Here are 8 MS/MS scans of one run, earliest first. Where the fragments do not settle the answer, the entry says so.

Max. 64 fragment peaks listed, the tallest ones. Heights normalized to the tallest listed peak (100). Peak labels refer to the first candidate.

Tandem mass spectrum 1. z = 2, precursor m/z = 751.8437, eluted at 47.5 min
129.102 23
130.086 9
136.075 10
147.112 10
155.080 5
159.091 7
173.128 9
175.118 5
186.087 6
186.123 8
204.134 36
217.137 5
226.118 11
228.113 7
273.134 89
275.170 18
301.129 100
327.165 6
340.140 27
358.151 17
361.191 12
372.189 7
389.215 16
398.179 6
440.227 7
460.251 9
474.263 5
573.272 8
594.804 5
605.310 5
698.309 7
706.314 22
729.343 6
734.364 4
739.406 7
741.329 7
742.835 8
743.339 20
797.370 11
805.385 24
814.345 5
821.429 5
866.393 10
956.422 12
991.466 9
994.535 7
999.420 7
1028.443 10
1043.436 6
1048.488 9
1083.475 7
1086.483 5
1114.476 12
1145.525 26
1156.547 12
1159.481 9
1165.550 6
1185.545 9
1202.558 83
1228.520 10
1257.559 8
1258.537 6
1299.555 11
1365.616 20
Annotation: 147.112 (y1 +K), 204.134 (y2 +G), 275.170 (y3 +A), 389.215 (y4 +N), 460.251 (y5 +A), 706.314 (y7 +S(+27.99)M), 805.385 (y8 +V), 991.466 (y9 +W), 1048.488 (y10 +G), 1145.525 (y11 +P), 573.272 (y11++), 1202.558 (y12 +G), 1365.616 (y13 +Y), 301.129 (b2 +HY), 358.151 (b3 +G), 698.309 (b6 +PGW), 797.370 (b7 +V), 1043.436 (b9 +S(+27.99)M), 1114.476 (b10 +A), 1228.520 (b11 +N), 1299.555 (b12 +A), 129.102 (y1-H2O), 130.086 (y1-NH3), 186.123 (y2-H2O), 372.189 (y4-NH3), 1185.545 (y12-NH3), 340.140 (b3-H2O), 273.134 (a2), 1086.483 (a10), 742.835 (parent-H2O++), 743.339 (parent-NH3++), 155.080 (internal GP), 186.087 (internal AN), 398.179 (internal GPGW), 440.227 (internal PGWV), 136.075 (Y immonium), 159.091 (W immonium)
Peptide matches:
1) HYGPGWVS(+27.99)MANAGK [85%]
Formula: C67H95N19O19S | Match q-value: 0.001 | From protein: Peptidyl-prolyl cis-trans isomerase B (PPIB, P23284) | Measured neutral mass: 1501.673 Da | Order not shown by the fragments: S8-M9

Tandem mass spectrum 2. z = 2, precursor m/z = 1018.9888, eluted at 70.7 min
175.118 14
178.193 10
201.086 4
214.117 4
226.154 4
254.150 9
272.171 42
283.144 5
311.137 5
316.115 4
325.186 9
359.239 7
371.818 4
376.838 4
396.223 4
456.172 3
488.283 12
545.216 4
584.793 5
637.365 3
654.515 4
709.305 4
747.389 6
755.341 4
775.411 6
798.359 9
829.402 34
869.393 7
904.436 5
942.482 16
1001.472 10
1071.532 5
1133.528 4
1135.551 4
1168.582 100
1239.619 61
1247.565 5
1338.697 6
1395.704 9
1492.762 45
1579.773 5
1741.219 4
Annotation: 175.118 (y1 +R), 359.239 (y3 +AI), 488.283 (y4 +E), 829.402 (y7 +PED), 942.482 (y8 +L), 1071.532 (y9 +E), 1168.582 (y10 +P), 584.793 (y10++), 1239.619 (y11 +A), 1338.697 (y12 +V), 1395.704 (y13 +G), 1492.762 (y14 +P), 1579.773 (y15 +S), 214.117 (b3 +AAA), 545.216 (b6 +EDS), 798.359 (b9 +PGV), 869.393 (b10 +A), 201.086 (internal AE), 254.150 (internal PGV), 316.115 (internal AED), 325.186 (internal PGVA)
Peptide matches:
1) AAAEDSPGVAPELPEDEAIR [99%]
Formula: C86H137N23O34 | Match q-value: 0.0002 | From protein: Retinol-binding protein 3 (RBP3, P10745) | Measured neutral mass: 2035.963 Da | Cleavage: one end was not made by the enzyme | Order not shown by the fragments: E4-D5, P14-D16, A18-I19

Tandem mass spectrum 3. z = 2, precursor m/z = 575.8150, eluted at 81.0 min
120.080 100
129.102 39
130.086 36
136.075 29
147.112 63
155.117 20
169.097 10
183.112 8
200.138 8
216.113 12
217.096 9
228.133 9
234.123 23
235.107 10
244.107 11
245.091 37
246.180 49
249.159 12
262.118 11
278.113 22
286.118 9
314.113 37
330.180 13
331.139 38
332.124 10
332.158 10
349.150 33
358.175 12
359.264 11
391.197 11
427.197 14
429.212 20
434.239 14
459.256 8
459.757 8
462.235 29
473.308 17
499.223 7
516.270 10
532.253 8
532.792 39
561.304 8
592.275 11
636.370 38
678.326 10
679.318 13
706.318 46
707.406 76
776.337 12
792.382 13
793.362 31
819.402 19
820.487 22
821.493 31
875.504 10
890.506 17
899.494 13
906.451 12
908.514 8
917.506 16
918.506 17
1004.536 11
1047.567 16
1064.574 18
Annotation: 147.112 (y1 +K), 246.180 (y2 +V), 359.264 (y3 +I), 473.308 (y4 +N), 636.370 (y5 +Y), 707.406 (y6 +A), 820.487 (y7 +I), 262.118 (b2 +NF), 331.139 (b3 +S(-18.01)), 678.326 (b6 +IAY), 129.102 (y1-H2O), 130.086 (y1-NH3), 244.107 (b2-H2O), 245.091 (b2-NH3), 314.113 (b3-NH3), 427.197 (b4-NH3), 234.123 (a2), 155.117 (internal S(-18.01)I-CO), 183.112 (internal S(-18.01)I), 200.138 (internal NI-CO), 217.096 (internal FS(-18.01)), 228.133 (internal NI), 235.107 (internal AY), 278.113 (internal YN), 330.180 (internal FS(-18.01)I), 349.150 (internal AYN), 391.197 (internal YNI), 462.235 (internal IAYN), 120.080 (F immonium), 136.075 (Y immonium)
Peptide matches:
1) NFS(-18.01)IAYNIVK [85%]
Formula: C55H83N13O14 | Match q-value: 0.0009 | From protein: Retinoid isomerohydrolase (RPE65, Q16518) | Measured neutral mass: 1149.615 Da | Order not shown by the fragments: N1-F2

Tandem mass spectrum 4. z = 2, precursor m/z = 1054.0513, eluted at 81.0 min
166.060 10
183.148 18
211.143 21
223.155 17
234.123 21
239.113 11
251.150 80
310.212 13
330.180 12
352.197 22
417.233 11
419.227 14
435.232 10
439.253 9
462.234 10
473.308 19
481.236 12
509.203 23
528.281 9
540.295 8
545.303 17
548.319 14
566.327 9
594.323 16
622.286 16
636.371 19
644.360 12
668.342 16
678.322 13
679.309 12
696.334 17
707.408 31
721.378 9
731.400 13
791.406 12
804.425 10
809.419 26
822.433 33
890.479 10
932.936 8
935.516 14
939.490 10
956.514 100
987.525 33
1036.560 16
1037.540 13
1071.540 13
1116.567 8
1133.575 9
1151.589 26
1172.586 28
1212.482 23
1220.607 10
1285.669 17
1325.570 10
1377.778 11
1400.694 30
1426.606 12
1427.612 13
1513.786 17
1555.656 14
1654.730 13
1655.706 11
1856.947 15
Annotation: 545.303 (y5), 731.400 (y7 +SV), 956.514 (y9 +PQ), 1071.540 (y10 +D), 1172.586 (y11 +T), 1285.669 (y12 +I), 1400.694 (y13 +D), 1513.786 (y14 +L), 1856.947 (y17 +TT(+27.99)L), 251.150 (b2 +LH), 352.197 (b3 +T), 481.236 (b4 +T(+27.99)), 594.323 (b5 +L), 707.408 (b6 +L), 822.433 (b7 +D), 935.516 (b8 +I), 1036.560 (b9 +T), 1151.589 (b10 +D), 528.281 (y5-NH3), 939.490 (y9-NH3), 804.425 (b7-H2O), 1133.575 (b10-H2O), 223.155 (a2), 566.327 (a5), 239.113 (internal HT)
Peptide matches:
1) LHTT(+27.99)LLDITDPQSVQQAAK [80%]
Measured neutral mass: 2106.088 Da

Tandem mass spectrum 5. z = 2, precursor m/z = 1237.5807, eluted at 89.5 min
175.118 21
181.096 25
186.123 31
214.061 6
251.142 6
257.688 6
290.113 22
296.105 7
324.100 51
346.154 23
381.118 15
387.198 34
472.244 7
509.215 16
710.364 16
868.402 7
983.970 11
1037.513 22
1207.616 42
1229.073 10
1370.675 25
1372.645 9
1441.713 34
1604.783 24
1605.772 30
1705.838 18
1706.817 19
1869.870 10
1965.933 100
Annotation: 175.118 (y1 +R), 387.198 (y3 +PD), 1037.513 (y9), 1207.616 (y11 +GL), 1370.675 (y12 +Y), 1441.713 (y13 +A), 1604.783 (y14 +Y), 1705.838 (y15 +T), 1965.933 (y17 +PY), 324.100 (b2 +YC(+57.02)), 381.118 (b3 +G), 509.215 (b4 +K), 296.105 (a2), 1229.073 (parent-NH3++), 186.123 (internal GK), 346.154 (internal C(+57.02)GK)
Peptide matches:
1) YC(+57.02)GKPYTYAYGLGLN(-17.03)HFVPDR [65%]
Measured neutral mass: 2473.147 Da

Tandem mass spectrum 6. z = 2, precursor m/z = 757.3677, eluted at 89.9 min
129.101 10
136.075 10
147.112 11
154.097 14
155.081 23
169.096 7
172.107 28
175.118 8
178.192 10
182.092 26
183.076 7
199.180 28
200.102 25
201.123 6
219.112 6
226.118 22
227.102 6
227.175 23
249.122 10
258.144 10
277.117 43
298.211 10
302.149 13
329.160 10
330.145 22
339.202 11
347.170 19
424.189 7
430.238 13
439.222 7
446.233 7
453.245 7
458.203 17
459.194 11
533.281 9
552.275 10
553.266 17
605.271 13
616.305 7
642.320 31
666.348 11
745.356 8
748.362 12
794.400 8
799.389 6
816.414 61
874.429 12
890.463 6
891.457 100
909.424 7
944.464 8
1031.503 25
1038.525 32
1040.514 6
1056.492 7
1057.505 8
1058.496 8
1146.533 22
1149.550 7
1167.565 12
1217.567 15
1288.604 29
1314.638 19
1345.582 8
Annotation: 147.112 (y1 +K), 439.222 (y3 +YQ(+0.98)), 553.266 (y4 +N), 666.348 (y5 +I), 794.400 (y6 +Q), 891.457 (y7 +P), 446.233 (y7++), 1038.525 (y8 +F), 1167.565 (y9 +E), 1314.638 (y10 +F), 200.102 (b2 +QA), 347.170 (b3 +F), 129.101 (y1-H2O), 258.144 (y2-H2O), 874.429 (y7-NH3), 1149.550 (y9-H2O), 182.092 (b2-H2O), 183.076 (b2-NH3), 329.160 (b3-H2O), 330.145 (b3-NH3), 458.203 (b4-H2O), 459.194 (b4-NH3), 605.271 (b5-H2O), 944.464 (b8-NH3), 1057.505 (b9-H2O), 1058.496 (b9-NH3), 172.107 (a2), 748.362 (parent-H2O++), 219.112 (internal AF), 226.118 (internal PQ), 249.122 (internal FE-CO), 277.117 (internal FE), 339.202 (internal PQI), 424.189 (internal FEF), 453.245 (internal PQIN), 616.305 (internal PQINY), 745.356 (internal PQINYQ(+0.98)), 136.075 (Y immonium)
Peptide matches:
1) QAFEFPQINYQ(+0.98)K [95%]
Formula: C71H100N16O21 | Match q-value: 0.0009 | From protein: Retinoid isomerohydrolase (RPE65, Q16518) | Measured neutral mass: 1512.721 Da | Order not shown by the fragments: Q1-A2, Y10-Q11

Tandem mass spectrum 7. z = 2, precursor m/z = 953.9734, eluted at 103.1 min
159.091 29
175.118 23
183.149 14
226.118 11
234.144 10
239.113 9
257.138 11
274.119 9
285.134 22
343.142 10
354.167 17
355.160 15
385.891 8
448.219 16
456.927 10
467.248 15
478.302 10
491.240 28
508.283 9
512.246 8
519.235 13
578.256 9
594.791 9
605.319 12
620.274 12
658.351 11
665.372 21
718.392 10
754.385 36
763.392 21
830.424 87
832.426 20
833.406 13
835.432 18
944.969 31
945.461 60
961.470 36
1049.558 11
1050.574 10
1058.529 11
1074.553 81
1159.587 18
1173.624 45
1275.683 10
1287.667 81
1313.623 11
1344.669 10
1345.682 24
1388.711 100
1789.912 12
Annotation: 175.118 (y1 +R), 508.283 (y4 +GYL), 832.426 (y7 +D(-18.01)NI), 961.470 (y8 +E), 1074.553 (y9 +L), 1173.624 (y10 +V), 1287.667 (y11 +N), 1388.711 (y12 +T), 763.392 (y13++ +H), 519.235 (b4), 620.274 (b5 +T), 718.392 (y6-NH3), 754.385 (y13-H2O++), 578.256 (b10-NH3++), 491.240 (a4), 944.969 (parent-H2O++), 945.461 (parent-NH3++), 239.113 (internal HT), 257.138 (internal FH-CO), 285.134 (internal FH), 448.219 (internal NIGY)
Peptide matches:
1) FSFHTNVLED(-18.01)NIGYLR [85%]
Formula: C88H127N23O25 | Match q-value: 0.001 | From protein: Retinol-binding protein 3 (RBP3, P10745) | Measured neutral mass: 1905.932 Da | Order not shown by the fragments: F1-F3, D10-I12, G13-L15

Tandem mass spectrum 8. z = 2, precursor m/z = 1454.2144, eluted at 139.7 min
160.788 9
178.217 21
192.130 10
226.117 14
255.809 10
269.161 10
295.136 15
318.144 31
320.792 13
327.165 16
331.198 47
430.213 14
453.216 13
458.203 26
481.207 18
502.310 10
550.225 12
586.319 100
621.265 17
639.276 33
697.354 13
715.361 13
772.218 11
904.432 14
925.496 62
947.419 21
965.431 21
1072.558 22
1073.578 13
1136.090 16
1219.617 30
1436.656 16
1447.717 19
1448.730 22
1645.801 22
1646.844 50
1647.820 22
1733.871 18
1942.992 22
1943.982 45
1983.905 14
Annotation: 331.198 (y3 +PSK), 586.319 (y6 +PSA), 715.361 (y7 +E), 925.496 (y9 +PL), 1072.558 (y10 +F), 1219.617 (y11 +F), 1447.717 (y13 +PM), 1645.801 (y15 +PT), 1942.992 (y18 +PLS), 318.144 (b3 +PGY), 481.207 (b4 +Y), 639.276 (b6 +SA), 965.431 (b9 +PQT), 697.354 (y7-H2O), 550.225 (b5-H2O), 621.265 (b6-H2O), 947.419 (b9-H2O), 226.117 (internal PQ), 327.165 (internal PQT), 1448.730 (y13 isotope), 1943.982 (y18 isotope)
Peptide matches:
1) PGYYSAPQTPLSPTPMFFPLEPSAPSK [90%]
Formula: C137H199N29O39S | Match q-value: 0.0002 | From protein: Bestrophin-1 (BEST1, O76090) | Measured neutral mass: 2906.414 Da | Order not shown by the fragments: P1-Y3, S5-A6, P7-T9, P10-S12, P13-T14, P15-M16, P19-L20, P22-A24, P25-K27

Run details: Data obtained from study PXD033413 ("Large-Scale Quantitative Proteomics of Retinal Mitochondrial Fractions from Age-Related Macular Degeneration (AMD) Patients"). The sample was obtained from Homo sapiens. Experimental condition: material: retinal pigment epithelium, organelle-enriched fraction; clinical group: no AMD (Minnesota Grading System stage 1). The protease here was trypsin. Analysis was carried out on Orbitrap Fusion Lumos.